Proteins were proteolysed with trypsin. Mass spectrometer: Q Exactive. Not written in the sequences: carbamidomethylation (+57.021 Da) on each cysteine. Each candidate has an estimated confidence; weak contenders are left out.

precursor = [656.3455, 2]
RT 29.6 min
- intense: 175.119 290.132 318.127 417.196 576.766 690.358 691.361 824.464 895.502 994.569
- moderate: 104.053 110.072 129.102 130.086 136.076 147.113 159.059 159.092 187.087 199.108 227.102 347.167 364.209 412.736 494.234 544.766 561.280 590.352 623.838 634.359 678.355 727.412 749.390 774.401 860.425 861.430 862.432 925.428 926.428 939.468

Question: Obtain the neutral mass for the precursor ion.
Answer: The calculation (m/z − 1.00728) × 2 returns 1310.676 Da.

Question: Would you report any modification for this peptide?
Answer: Nope.

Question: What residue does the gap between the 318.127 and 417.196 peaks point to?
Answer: Subtraction gives 99.069, which matches the residue mass of valine (V) (99.068).

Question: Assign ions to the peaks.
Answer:
m/z 147.11: y1
m/z 590.35: y6
m/z 727.41: y7
m/z 364.21: y7 2+
m/z 824.46: y8
m/z 412.74: y8 2+
m/z 895.50: y9
m/z 994.57: y10
m/z 318.13: b2
m/z 417.20: b3
m/z 129.10: y1-H2O
m/z 130.09: y1-NH3
m/z 290.13: a2
m/z 104.05: immonium M
m/z 110.07: immonium H
m/z 159.09: immonium W

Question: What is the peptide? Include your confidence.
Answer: MWVAPHTGSVVK
Estimated probability: 99%

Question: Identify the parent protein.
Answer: Peptidase (FRAAL0640, Q0RSY9), residues 294 to 305.

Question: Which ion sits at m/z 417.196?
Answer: m/z 417.196 is due to b3, that is, the first 3 residues (MWV), charge 1+.

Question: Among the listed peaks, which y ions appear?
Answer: y1, y6, y7, y8, y9 and y10.